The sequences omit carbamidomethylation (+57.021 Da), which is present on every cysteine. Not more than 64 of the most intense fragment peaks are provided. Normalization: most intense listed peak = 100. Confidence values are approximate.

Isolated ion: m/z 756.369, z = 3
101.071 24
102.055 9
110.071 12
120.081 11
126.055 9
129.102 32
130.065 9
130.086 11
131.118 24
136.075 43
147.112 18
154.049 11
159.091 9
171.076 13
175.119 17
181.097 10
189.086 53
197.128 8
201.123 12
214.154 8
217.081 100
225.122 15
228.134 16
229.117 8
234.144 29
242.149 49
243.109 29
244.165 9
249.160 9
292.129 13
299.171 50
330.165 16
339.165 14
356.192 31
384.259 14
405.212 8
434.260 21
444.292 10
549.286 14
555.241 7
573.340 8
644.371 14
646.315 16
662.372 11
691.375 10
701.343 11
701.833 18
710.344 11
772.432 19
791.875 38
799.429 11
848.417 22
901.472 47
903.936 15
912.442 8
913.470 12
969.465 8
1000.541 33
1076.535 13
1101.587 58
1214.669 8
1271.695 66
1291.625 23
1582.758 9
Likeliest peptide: SELNQLYQSQYNHLDSLSK (99%)
PTMs: none; Molecular formula: C98H151N27O35; Matched intensity: 61%; Cleavages seen: 14 of 18; Observed mass: 2266.085 Da
Annotated peaks:
101.071  imm Q
102.055  imm E
110.071  imm H
129.102  y1-18
130.086  y1-17
136.075  imm Y
147.112  y1
189.086  a2
201.123  SL internal
214.154  QL-28 internal
217.081  b2
228.134  LN internal
229.117  LD internal
234.144  y2
242.149  QL internal
243.109  NQ internal
292.129  YQ internal
330.165  b3
356.192  LNQ internal
405.212  QLY internal
434.260  y4
549.286  y5
555.241  b5-17
646.315  y11^2+
662.372  y6
701.343  y12-18^2+
701.833  y12-17^2+
710.344  y12^2+
791.875  y13^2+
799.429  y7
848.417  b7
903.936  y15-17^2+
912.442  y15^2+
913.470  y8
969.465  y16^2+
1076.535  y9
1291.625  y11
1582.758  y13

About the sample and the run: The sample derives from Homo sapiens. Conditions of this sample: material: ejaculated spermatozoa. Protease used: trypsin. MS2 fragmentation method: HCD.